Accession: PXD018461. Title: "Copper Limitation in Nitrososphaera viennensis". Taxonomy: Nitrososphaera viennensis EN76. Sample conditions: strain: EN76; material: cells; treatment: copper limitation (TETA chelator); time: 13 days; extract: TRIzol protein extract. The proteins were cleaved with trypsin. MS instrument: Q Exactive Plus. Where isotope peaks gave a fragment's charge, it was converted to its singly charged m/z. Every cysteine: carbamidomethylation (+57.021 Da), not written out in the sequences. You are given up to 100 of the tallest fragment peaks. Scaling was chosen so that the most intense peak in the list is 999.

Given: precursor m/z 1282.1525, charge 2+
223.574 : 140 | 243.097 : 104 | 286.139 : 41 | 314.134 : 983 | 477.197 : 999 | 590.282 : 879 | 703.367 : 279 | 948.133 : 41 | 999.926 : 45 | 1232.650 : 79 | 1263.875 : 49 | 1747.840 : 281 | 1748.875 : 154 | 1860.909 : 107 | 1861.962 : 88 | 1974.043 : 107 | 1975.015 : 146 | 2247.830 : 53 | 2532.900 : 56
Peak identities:
243.097 b_2
286.139 a_3
314.134 b_3
477.197 b_4
590.282 b_5
703.367 b_6
1747.840 y_15
Top candidate: [+42.0106]-AEAYILINCELGSEDNVIKELK (prob. 0.90)
Monoisotopic mass: 2562.2887 Da | Mass error: +0.7 ppm | Matched intensity: 77% | Cleavages seen: 6 of 21 | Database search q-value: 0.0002 | From protein: Putative transcriptional regulator, AsnC family (NVIE_006070, A0A060HHJ3) | Taxon: Nitrososphaera viennensis | Precursor neutral mass: 2562.290 Da